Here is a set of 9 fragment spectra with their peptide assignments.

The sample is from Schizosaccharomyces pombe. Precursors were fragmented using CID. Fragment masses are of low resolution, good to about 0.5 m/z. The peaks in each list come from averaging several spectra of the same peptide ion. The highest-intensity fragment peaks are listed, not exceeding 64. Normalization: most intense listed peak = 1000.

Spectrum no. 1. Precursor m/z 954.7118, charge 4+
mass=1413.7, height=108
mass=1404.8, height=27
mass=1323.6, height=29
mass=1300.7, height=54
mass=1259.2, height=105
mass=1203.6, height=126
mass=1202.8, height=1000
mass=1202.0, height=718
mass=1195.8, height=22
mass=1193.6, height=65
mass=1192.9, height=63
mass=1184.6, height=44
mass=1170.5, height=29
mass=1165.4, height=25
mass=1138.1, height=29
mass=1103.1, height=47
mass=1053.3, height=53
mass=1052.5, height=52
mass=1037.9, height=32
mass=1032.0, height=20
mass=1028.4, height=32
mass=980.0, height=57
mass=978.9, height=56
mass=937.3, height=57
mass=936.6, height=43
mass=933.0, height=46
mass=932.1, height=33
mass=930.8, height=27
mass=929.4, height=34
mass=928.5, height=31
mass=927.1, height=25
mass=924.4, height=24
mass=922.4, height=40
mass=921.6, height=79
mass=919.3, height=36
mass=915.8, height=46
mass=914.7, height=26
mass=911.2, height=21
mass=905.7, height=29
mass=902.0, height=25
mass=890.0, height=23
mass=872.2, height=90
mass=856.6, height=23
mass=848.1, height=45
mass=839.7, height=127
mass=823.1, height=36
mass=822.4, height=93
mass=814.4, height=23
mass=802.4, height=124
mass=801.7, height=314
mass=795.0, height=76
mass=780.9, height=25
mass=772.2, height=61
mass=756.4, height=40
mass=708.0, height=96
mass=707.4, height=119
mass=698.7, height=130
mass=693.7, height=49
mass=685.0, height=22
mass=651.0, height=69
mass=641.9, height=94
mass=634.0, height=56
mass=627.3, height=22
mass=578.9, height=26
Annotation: 1202.0: y20(2+), 801.7: y20(3+), 839.7: y21(3+), 707.4: b13(2+), 1413.7: b13, 641.9: b12-18(2+), 822.4: y13(2+), 872.2: y14(2+), 1300.7: b12, 1052.5: y17(2+), 1103.1: y18(2+)
Likeliest peptide: LEYIHGSVEGSQLPTTFDVVTC(cam)M(ox)EVLEHVEQPR
Assignment confidence: very likely, 90%
Alternative assignments: -

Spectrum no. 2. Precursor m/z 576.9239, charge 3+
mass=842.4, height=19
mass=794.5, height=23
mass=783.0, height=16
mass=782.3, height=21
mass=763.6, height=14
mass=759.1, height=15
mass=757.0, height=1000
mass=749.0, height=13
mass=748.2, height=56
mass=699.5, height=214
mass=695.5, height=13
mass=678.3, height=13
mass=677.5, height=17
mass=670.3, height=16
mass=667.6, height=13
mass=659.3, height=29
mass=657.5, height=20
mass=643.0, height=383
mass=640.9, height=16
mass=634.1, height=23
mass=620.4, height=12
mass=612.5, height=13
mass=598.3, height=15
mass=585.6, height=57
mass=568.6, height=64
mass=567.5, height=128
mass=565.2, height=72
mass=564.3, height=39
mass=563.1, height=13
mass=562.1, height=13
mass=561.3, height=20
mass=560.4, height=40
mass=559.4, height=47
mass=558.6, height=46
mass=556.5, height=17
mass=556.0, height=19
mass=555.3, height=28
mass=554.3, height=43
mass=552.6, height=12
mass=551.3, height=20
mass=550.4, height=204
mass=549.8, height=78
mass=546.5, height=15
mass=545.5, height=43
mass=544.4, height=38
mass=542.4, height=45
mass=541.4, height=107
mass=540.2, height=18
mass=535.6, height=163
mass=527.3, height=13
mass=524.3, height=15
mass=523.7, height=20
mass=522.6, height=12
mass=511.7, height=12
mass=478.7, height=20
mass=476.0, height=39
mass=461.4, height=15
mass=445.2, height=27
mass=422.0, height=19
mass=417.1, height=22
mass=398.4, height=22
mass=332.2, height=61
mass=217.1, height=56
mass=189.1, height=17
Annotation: 757.0: y13(2+), 643.0: y11(2+), 699.5: y12(2+), 535.6: y9(2+), 541.4: y4, 332.2: b3, 585.6: y10(2+), 217.1: b2, 542.4: y4 iso1, 659.3: b6, 445.2: b4, 478.7: y8(2+)
Likeliest peptide: SEDLDVNNPFGDHNR
Assignment confidence: near certain, 99%
Alternative assignments: -

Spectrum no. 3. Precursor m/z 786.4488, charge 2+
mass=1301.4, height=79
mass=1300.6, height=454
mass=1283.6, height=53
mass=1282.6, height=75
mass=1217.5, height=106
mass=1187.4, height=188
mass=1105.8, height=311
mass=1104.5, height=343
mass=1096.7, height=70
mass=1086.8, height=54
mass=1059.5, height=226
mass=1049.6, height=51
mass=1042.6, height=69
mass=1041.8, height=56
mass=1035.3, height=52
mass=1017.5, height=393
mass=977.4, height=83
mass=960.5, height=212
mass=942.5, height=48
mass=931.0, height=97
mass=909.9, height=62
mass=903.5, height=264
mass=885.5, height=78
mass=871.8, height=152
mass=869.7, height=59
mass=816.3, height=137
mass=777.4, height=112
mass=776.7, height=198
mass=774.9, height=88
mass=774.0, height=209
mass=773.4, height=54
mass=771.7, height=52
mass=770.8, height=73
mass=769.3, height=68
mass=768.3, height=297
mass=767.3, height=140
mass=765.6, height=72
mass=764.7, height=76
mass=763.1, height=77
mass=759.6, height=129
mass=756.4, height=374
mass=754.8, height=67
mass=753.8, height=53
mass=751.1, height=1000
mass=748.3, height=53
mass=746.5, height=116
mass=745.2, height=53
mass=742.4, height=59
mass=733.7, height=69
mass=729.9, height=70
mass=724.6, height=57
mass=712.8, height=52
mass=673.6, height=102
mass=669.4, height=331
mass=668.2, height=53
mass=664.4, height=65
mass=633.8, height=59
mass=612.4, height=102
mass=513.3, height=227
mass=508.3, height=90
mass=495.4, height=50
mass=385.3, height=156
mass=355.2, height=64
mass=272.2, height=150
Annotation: 1300.6: b13, 1017.5: y10, 756.4: y7, 1104.5: y11, 669.4: y6 or b7, 903.5: y8 or b9, 513.3: y4, 1059.5: b11, 960.5: y9 or b10, 385.3: y3, 272.2: y2, 816.3: b8, 777.4: precursor-18(2+), 1217.5: y12, 612.4: y5 or b6, 673.6: y13(2+), 1301.4: b13 iso1, 729.9: y14(2+), 1042.6: b11-17, 355.2: b3
Likeliest peptide: ILQISGGFSGVQLPR
Assignment confidence: near certain, 99%
Alternative assignments: -

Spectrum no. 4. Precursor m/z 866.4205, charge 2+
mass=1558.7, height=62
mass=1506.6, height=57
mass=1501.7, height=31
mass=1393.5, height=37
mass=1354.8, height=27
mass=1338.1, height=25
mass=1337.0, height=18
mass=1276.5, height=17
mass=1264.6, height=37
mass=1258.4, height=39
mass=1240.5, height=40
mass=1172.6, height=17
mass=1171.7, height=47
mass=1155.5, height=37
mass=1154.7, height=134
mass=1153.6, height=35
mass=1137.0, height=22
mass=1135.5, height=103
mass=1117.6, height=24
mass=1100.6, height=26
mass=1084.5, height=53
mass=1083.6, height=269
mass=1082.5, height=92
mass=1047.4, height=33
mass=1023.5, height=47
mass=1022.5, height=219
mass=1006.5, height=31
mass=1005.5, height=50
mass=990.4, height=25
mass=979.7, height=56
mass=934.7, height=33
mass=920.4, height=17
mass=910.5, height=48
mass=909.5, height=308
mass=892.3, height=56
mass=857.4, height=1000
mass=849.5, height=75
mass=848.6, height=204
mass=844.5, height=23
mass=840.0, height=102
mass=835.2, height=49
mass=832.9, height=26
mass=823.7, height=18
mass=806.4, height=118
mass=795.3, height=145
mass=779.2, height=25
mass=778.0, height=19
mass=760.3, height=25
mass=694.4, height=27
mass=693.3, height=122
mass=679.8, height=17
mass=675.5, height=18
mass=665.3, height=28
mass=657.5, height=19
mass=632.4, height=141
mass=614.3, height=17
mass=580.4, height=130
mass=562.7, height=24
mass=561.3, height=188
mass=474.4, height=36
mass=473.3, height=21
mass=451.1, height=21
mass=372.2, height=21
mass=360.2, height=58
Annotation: 857.4: precursor-18(2+), 909.5: y8, 1083.6: b9-17, 1022.5: y9, 561.3: y5, 795.3: y7, 632.4: y6, 1154.7: b10-17, 580.4: b5-17, 693.3: b6-17, 806.4: b7-17, 1135.5: y10, 1082.5: b9-18, 1558.7: b14-18, 360.2: y3, 892.3: y8-17, 1084.5: b9-17 iso1, 1005.5: y9-17, 910.5: y8 iso1, 1023.5: y9 iso1, 1171.7: b10, 1240.5: b11-18, 1264.6: y11, 1155.5: b10-17 iso1, 474.4: y4, 1153.6: b10-18, 1501.7: b13-18, 1006.5: y9-17 iso1, 694.4: b6-17 iso1, 1354.8: b12-18, 1100.6: b9, 1117.6: y10-18, 451.1: b4-17, 614.3: y6-18, 1172.6: b10 iso1
Likeliest peptide: QPIEEILNYASNFGH
Assignment confidence: near certain, 99%
Alternative assignments: -

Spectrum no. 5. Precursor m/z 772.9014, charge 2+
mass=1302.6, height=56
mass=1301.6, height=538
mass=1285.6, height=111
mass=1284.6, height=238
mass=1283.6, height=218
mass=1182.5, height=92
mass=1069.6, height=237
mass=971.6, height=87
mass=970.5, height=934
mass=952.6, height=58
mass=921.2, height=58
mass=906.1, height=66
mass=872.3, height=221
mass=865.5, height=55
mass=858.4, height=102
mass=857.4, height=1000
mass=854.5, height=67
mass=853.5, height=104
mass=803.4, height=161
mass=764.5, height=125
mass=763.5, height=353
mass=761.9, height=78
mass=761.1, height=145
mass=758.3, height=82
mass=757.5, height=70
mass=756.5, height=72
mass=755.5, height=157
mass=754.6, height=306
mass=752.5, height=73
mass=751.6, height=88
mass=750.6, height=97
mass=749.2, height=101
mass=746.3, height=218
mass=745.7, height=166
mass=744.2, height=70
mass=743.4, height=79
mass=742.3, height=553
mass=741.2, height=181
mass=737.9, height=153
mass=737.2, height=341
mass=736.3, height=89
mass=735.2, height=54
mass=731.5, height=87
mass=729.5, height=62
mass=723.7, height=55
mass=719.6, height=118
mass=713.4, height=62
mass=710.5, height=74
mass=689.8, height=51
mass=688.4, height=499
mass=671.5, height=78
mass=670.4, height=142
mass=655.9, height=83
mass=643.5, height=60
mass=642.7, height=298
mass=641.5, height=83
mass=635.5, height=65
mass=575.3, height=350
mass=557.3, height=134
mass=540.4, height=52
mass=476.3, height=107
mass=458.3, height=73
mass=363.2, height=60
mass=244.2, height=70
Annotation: 857.4: y8, 970.5: y9, 742.3: y7, 1301.6: b12, 688.4: b6, 763.5: precursor-18(2+), 575.3: b5, 1284.6: b12-17, 1069.6: y10, 1283.6: b12-18, 803.4: b7, 670.4: b6-18, 557.3: b5-18, 1285.6: b12-17 iso1, 476.3: b4, 858.4: y8 iso1, 1182.5: y11, 971.6: y9 iso1, 655.9: y12(2+), 743.4: y7 iso1, 458.3: b4-18, 244.2: y2, 729.5: y13(2+), 363.2: b3, 952.6: y9-18, 1302.6: b12 iso1
Likeliest peptide: SFQLVIDPESGQPK
Assignment confidence: near certain, 99%
Alternative assignments: -

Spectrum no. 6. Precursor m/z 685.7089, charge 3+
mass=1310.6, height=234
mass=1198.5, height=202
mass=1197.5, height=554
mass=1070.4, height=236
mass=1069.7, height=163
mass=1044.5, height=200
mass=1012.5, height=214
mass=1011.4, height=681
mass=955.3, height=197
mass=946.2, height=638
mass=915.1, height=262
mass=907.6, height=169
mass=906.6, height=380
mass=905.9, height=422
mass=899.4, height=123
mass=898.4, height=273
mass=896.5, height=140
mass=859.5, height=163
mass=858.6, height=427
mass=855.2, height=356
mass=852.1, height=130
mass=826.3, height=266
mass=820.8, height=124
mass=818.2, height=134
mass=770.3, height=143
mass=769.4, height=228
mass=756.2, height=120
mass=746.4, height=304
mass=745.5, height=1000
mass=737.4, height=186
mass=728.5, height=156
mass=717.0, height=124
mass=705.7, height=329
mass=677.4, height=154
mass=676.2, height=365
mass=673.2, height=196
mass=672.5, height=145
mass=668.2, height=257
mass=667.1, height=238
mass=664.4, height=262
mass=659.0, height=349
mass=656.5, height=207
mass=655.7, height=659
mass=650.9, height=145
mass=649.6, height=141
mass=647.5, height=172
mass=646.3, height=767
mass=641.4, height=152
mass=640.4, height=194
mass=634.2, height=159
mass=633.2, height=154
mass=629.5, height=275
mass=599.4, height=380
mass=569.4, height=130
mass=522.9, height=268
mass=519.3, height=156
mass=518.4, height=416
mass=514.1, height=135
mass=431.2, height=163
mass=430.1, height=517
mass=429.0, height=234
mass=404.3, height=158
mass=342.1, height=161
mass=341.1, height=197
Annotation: 745.5: y7, 646.3: y6, 1011.4: b9, 655.7: b11(2+), 946.2: b17-18(2+), 1197.5: b10, 858.6: y8, 905.9: b16(2+), 518.4: y5, 599.4: b10(2+), 855.2: b15(2+), 705.7: b12(2+), 746.4: y7 iso1, 898.4: b8, 522.9: y9(2+), 826.3: b14(2+), 915.1: y16(2+), 1310.6: b11, 769.4: b7 or b13(2+), 1012.5: b9 iso1, 1198.5: b10 iso1, 1044.5: y9, 955.3: b17(2+), 640.4: b6, 859.5: y8 iso1, 404.3: y4, 519.3: y5 iso1, 896.5: b16-18(2+), 569.4: b5, 899.4: b8 iso1
Likeliest peptide: LIDQVAEEIWIVQNGTVK
Assignment confidence: near certain, 99%
Alternative assignments: -

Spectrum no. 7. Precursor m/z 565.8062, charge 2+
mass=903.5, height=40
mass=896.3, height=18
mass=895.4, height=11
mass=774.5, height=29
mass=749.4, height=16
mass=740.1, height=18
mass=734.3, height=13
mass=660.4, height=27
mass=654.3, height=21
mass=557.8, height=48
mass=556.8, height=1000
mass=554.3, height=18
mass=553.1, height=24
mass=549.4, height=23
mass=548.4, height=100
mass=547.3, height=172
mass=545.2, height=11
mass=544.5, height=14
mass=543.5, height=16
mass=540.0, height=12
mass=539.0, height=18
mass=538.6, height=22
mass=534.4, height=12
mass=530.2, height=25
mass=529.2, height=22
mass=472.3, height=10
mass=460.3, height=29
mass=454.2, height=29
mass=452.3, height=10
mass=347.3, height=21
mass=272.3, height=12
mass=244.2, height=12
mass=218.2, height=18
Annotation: 556.8: precursor-18(2+), 547.3: y5, 903.5: y8, 460.3: y4, 454.2: b4-17, 774.5: y7, 660.4: y6, 529.2: y5-18, 347.3: y3, 654.3: b6-17, 218.2: y2
Likeliest peptide: QVENLSLEAK
Assignment confidence: near certain, 99%
Alternative assignments: -

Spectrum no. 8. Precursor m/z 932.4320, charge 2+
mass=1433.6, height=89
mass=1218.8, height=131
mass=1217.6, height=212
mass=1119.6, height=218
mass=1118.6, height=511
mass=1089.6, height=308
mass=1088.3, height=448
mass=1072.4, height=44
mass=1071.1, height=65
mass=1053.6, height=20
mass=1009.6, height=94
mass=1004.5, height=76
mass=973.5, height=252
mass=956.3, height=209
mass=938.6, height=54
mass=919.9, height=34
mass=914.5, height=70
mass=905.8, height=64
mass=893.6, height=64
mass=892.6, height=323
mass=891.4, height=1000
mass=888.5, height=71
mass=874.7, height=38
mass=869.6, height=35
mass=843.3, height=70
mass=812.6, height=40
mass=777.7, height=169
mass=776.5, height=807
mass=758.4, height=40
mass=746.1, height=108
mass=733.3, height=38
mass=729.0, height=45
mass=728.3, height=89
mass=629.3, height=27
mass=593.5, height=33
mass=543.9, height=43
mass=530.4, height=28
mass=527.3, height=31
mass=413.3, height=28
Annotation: 891.4: y9, 776.5: y8, 1118.6: y11, 1088.3: b11, 892.6: y9 iso1, 973.5: b10, 1119.6: y11 iso1, 1217.6: y12, 956.3: b10-17, 746.1: b8, 1433.6: y14, 728.3: b8-18, 1004.5: y10, 843.3: b9-17, 758.4: y8-18, 413.3: b5-18, 629.3: b7-18
Likeliest peptide: SDGGNSEVNIDPSASSSLK
Assignment confidence: very likely, 90%
Alternative assignments: -

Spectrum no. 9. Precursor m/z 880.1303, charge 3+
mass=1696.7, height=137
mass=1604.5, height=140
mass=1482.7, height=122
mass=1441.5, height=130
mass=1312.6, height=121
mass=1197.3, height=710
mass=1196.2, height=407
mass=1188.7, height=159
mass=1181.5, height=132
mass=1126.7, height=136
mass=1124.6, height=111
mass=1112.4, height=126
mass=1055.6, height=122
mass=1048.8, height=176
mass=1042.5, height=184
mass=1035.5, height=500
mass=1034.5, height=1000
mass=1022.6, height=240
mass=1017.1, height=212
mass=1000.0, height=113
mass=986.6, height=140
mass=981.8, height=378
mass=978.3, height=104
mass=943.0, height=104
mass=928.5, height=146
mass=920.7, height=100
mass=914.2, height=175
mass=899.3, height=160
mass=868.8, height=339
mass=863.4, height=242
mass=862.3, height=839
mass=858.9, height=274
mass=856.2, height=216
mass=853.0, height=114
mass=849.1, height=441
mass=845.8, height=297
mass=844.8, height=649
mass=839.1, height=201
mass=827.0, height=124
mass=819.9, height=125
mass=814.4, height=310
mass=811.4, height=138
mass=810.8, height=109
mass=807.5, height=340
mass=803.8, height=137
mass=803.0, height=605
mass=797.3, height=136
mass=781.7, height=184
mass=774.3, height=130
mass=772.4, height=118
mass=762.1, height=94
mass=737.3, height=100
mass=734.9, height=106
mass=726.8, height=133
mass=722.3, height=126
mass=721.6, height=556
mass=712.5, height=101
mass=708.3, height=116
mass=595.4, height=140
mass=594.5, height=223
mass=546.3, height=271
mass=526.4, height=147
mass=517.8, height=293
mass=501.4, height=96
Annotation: 1034.5: y9, 1197.3: y10, 803.0: b14(2+), 721.6: b13(2+), 1035.5: y9 iso1, 849.1: y15(2+), 981.8: y17(2+), 814.4: b7, 517.8: y9(2+), 1022.6: b18(2+), 1696.7: y15, 1126.7: b10, 1441.5: b13, 1312.6: y11, 708.3: y6, 712.5: b13-18(2+)
Likeliest peptide: LSTDFIHKPSLSDYPQTISTFIK
Assignment confidence: very likely, 90%
Alternative assignments: -